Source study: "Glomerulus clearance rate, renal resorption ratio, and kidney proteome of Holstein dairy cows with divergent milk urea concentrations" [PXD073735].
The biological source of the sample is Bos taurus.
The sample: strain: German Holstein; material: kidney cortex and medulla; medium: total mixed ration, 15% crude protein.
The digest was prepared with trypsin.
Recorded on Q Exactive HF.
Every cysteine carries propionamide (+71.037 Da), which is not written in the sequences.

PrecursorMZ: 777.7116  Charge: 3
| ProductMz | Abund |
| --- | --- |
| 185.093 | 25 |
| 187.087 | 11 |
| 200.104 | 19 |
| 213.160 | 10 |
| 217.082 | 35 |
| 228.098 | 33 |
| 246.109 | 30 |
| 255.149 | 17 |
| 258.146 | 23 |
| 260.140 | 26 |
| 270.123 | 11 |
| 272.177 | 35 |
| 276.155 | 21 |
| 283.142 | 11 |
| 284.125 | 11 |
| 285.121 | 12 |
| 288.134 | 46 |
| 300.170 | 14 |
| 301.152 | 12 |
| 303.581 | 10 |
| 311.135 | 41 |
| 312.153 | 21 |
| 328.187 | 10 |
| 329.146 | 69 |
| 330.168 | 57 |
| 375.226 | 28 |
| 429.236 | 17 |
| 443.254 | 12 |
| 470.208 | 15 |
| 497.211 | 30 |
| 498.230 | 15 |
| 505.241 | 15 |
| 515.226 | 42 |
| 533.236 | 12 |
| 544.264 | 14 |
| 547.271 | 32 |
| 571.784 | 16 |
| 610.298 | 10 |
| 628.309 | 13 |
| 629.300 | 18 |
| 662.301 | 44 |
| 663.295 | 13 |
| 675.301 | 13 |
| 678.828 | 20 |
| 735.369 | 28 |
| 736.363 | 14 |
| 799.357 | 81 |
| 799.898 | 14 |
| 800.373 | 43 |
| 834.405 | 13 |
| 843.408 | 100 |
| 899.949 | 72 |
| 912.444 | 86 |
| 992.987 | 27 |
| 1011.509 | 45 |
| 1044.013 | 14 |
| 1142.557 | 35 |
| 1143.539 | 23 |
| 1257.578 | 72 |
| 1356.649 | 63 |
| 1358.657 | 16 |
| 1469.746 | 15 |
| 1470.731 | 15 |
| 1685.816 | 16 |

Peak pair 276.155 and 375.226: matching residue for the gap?
It works out to 99.071, which fits valine (V) (residue mass 99.068).

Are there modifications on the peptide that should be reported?
No, there is none to report.

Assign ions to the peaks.
internal IV 213.160, internal SE 217.082, b3-H2O 228.098, b3 246.109, y2-H2O 258.146, internal TW-CO 260.140, internal TW-H2O 270.123, internal WI-CO 272.177, y2 276.155, internal TW 288.134, internal WI 300.170, internal IVD 328.187, b4-H2O 329.146, internal ISE 330.168, y3 375.226, internal SEIV 429.236, internal ISEI 443.254, a5 505.241, b5-H2O 515.226, b5 533.236, y5 547.271, y10^2 571.784, b6-H2O 628.309, y11^2 629.300, y6 662.301, y12^2 678.828, y13^2 735.369, y7 799.357, y14^2 799.898, y15-H2O^2 834.405, y15^2 843.408, y16^2 899.949, y8 912.444, y17^2 992.987, y9 1011.509, y10 1142.557, y11 1257.578, y12 1356.649, y13 1469.746, y15 1685.816

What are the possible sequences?
SGTTWISEIVDMVLHDGDVEK (0.99)

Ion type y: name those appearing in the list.
y2, y3, y5, y6, y7, y8, y9, y10, y11, y12, y13, y14, y15, y16 and y17.

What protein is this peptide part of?
Sulfotransferase 1B1 (SULT1B1, Q3T0Y3), residues 49 to 69.

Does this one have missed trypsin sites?
None present.